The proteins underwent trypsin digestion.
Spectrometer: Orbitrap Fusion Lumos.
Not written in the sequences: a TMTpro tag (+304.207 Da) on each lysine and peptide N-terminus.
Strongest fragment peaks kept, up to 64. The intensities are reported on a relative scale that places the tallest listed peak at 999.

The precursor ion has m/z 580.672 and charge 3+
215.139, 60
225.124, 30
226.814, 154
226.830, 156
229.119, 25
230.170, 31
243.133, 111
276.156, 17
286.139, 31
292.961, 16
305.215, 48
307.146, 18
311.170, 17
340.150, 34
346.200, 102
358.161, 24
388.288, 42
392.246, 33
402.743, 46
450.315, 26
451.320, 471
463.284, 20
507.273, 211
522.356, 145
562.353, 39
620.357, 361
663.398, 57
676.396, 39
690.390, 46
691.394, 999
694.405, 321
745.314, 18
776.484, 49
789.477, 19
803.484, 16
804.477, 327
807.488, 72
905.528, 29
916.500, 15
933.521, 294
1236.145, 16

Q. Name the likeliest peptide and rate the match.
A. SDLALELDGAK, secure, 99%

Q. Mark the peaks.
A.
internal LE-28: 215.14
internal LE-18: 225.12
internal DL: 229.12
internal LE: 243.13
internal LDG: 286.14
cleaved tag: 305.22
internal ELD-18: 340.15
internal ELD: 358.16
b1: 392.25
y1: 451.32
b2: 507.27
y2: 522.36
y3-17: 562.35
b3: 620.36
a4: 663.40
y4-18: 676.40
b4: 691.39
y4: 694.41
a5: 776.48
y5-18: 789.48
b5: 804.48
y5: 807.49
a6: 905.53
b6: 933.52

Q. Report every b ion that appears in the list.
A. b1, b2, b3, b4, b5 and b6.